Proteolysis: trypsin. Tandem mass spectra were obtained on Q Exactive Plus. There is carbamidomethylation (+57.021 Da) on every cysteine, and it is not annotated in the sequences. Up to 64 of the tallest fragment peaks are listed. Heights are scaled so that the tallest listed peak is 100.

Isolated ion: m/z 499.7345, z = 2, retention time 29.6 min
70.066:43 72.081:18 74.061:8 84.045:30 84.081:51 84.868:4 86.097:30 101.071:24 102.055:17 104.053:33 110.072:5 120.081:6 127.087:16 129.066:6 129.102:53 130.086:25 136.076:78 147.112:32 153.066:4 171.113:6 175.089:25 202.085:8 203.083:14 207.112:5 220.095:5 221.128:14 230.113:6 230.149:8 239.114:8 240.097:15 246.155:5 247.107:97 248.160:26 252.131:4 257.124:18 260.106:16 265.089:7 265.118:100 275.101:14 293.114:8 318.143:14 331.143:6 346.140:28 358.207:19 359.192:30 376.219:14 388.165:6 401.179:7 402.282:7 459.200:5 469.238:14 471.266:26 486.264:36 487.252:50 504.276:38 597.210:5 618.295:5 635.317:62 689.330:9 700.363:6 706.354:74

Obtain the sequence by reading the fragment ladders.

From precursor m/z 499.7345 and charge 2+, the neutral mass comes to 997.454 Da.

y ions read from the C-terminal end; the starting point is water plus a proton (19.018):
y1 147.112: +128.094 = K
y2 248.160: +101.048 = T
y3 376.219: +128.059 = Q
y4 504.276: +128.057 = Q
y5 635.317: +131.041 = M
y6 706.354: +71.037 = A
Mass difference, last y ion to MH+: 292.11 = maybe E + Y; order not shown

From these steps alone: <gap 292.11>AMQQTK.

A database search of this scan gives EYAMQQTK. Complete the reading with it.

Gap 292.11 -> EY (292.106)
Total: 997.454 Da calculated, 997.454 Da from the precursor.

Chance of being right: 99%
Explained peaks:
265.118  a2
136.076  immonium Y
706.354  y6
635.317  y5
129.102  y1-H2O
84.081  immonium K-NH3
487.252  y4-NH3
504.276  y4
486.264  y4-H2O
104.053  immonium M
147.112  y1
84.045  immonium E-H2O
359.192  y3-NH3
346.140  b3-H2O
248.160  y2
130.086  y1-NH3
175.089  internal AM-CO
101.071  immonium Q
358.207  y3-H2O
257.124  internal QQ
102.055  a1
260.106  internal MQ
203.083  internal AM
376.219  y3
275.101  b2-H2O
689.330  y6-NH3
293.114  b2
230.149  y2-H2O
74.061  immonium T
331.143  internal AMQ
230.113  internal QT
388.165  internal MQQ
459.200  internal AMQQ
618.295  y5-NH3